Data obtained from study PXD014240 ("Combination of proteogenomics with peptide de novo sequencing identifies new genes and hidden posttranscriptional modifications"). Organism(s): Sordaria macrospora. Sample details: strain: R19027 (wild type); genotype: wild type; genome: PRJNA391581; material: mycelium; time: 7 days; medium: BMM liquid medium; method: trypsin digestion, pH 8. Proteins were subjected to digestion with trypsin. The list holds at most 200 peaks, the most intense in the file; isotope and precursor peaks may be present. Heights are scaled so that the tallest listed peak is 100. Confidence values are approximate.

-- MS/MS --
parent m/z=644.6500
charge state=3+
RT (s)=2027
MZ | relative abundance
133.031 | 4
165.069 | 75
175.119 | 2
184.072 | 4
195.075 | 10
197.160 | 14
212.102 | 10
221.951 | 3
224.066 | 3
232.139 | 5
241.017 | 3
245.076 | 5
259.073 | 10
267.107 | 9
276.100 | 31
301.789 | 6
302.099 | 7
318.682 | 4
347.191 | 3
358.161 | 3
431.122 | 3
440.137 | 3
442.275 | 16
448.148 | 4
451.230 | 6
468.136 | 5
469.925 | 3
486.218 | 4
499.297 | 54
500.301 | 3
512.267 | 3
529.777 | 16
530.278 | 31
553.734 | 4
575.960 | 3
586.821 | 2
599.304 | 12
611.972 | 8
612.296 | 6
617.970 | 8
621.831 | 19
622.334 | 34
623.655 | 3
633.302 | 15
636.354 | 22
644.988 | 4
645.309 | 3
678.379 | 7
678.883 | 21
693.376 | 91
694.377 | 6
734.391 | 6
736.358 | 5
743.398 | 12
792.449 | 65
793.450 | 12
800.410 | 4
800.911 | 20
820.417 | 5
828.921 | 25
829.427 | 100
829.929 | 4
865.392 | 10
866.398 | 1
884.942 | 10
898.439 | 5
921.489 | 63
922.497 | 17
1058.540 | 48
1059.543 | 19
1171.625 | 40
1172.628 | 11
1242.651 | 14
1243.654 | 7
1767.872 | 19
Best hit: M(+15.99)QGDEIALHEVGHGPLGR 0.99
Modifications: oxidation on M1
Chemical formula: C81H130N26O27S
Share of listed intensity explained: 60%
Species: Sordaria macrospora
Ion assignments:
175.119 → y1
212.102 → b2-CH4SO
232.139 → y2
245.076 → internal DE
259.073 → b2-NH3
267.107 → internal HE
276.100 → b2
302.099 → internal GDE
318.682 → y6++
347.191 → y7++
358.161 → internal DEI
431.122 → b4-NH3
442.275 → y4
448.148 → b4
451.230 → internal ALHE
499.297 → y5
500.301 → y5 iso1
529.777 → y10++
621.831 → y12++
636.354 → y6
678.379 → y13++
693.376 → y7
694.377 → y7 iso1
734.391 → y14-NH3++
792.449 → y8
793.450 → y8 iso1
800.410 → y15++
820.417 → y16-NH3++
828.921 → y16++
921.489 → y9
922.497 → y9 iso1
1058.540 → y10
1059.543 → y10 iso1
1171.625 → y11
1172.628 → y11 iso1
1242.651 → y12
1243.654 → y12 iso1
1767.872 → y17-NH3